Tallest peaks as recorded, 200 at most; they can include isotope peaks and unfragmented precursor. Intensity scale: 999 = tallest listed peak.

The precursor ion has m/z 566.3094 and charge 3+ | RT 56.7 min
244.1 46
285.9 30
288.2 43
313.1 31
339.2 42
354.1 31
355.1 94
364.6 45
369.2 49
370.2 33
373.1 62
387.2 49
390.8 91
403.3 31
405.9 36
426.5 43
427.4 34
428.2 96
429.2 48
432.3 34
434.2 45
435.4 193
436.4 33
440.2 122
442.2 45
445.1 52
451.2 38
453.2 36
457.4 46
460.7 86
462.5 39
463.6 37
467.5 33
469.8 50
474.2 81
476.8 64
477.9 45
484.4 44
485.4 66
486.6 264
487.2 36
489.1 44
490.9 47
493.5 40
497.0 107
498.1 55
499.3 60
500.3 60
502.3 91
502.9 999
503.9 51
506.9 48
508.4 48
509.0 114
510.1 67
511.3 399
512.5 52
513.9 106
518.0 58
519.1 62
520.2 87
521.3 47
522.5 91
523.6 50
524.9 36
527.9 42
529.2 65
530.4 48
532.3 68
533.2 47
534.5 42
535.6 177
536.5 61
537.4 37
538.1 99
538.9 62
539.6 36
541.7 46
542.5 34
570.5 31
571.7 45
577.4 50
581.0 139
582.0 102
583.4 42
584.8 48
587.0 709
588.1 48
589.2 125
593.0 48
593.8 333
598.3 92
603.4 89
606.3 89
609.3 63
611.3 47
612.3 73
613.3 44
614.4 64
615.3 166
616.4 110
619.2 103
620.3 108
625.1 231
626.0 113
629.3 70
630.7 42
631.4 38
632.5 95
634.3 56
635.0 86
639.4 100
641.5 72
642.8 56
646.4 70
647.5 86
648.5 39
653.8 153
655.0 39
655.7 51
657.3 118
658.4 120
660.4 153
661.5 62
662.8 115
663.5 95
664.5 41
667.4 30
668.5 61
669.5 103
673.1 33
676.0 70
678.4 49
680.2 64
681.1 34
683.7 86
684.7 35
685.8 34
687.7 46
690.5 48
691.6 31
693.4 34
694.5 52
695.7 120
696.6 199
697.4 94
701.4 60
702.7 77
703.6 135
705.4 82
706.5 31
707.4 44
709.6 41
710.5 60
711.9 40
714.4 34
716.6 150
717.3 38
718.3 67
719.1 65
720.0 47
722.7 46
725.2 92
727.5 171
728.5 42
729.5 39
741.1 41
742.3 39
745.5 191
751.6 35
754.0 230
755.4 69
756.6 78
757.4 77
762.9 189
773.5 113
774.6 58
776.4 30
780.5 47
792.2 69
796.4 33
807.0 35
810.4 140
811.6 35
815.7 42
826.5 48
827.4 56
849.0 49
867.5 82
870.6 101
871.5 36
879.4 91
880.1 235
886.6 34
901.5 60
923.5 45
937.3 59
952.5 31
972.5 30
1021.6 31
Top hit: GDPGLATIAK(+27.99)SATIEPK
Certainty: 50%
Lower-ranked matches: GDPGLATIAKS(+27.99)ATIEPK (25%); GDPGLATIAKSAT(+27.99)IEPK (10%)
The doubt is over which residue is modified.
Protein match: Gamma-aminobutyric acid receptor subunit alpha-1 (Gabra1, P62812); Residues: 381-397; Protein's organism: Mus musculus
Ions assigned (top candidate):
| m/z | ion |
|---|---|
| 587.0 | y5 |
| 658.4 | y6 |
| 745.5 | y7 |
| 901.5 | y8 |
| 972.5 | y9 |
| 593.8 | y11 2+ |
| 762.9 | y15 2+ |
| 440.2 | b5 |
| 511.3 | b6 |
| 612.3 | b7 |
| 725.2 | b8 |
| 796.4 | b9 |
| 952.5 | b10 |
| 520.2 | b11 2+ |
| 606.3 | b13 2+ |
| 662.8 | b14 2+ |
| 727.5 | b15 2+ or y7-H2O |
| 588.1 | y5 13C |

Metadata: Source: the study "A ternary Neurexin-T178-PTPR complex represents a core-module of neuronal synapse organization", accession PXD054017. The study's record names Mus musculus and Rattus norvegicus. The sample: material: brain membrane fraction; treatment: affinity purification with anti-GBRA1; method: Orbitrap Elite, CID top10. The proteins had been digested by trypsin. Low-resolution MS/MS; allow 0.5 m/z on fragment masses.